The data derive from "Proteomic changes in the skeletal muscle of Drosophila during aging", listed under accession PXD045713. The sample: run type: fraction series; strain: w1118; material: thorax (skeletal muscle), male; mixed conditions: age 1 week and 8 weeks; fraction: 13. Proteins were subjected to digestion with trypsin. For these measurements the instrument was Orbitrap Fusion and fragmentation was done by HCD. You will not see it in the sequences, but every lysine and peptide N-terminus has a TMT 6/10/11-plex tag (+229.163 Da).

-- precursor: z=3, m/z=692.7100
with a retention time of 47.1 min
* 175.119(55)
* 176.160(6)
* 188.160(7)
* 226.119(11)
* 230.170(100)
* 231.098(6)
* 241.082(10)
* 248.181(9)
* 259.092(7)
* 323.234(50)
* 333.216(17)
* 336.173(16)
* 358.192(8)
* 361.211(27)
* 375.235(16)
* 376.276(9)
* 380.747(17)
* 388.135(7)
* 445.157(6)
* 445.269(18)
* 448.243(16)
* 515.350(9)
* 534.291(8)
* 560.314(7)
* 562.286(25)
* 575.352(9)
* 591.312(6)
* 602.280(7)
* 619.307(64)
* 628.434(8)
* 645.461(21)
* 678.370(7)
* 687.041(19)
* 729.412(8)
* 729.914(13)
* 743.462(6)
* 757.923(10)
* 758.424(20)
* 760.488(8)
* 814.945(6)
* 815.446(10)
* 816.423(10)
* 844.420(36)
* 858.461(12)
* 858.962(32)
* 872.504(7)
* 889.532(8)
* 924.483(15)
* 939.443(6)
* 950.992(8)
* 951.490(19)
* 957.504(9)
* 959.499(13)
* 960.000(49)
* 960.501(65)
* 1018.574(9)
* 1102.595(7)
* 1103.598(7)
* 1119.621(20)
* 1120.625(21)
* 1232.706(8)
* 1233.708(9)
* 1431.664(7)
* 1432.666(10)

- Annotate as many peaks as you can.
  175.119,y1
226.119,int(PQ)
230.170,intact tag
231.098,int(TE)
241.082,int(EE-H2O)
259.092,int(EE)
323.234,y3++
333.216,a1
361.211,b1
380.747,y4++
445.269,y5++
448.243,b2
515.350,y2-NH3
534.291,a3
560.314,y7++
562.286,b3
591.312,a4
602.280,b4-NH3
619.307,b4
628.434,y3-NH3
645.461,y3
687.041,parent-NH3+++
729.412,y10++
729.914,y10++ iso1
743.462,y4-NH3
757.923,y11++
760.488,y4
814.945,y12++
815.446,y12++ iso1
816.423,a6
844.420,b6
858.461,y13++
872.504,y5-NH3
889.532,y5
957.504,b7
1018.574,y6
1102.595,y7-NH3
1103.598,y7-NH3 iso1
1119.621,y7
1120.625,y7 iso1
1232.706,y8
1233.708,y8 iso1
1431.664,b11
1432.666,b11 iso1

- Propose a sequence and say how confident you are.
  1. MSNGPQLTEEDLKR - 99%

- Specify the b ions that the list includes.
  b1, b2, b3, b4, b6, b7 and b11.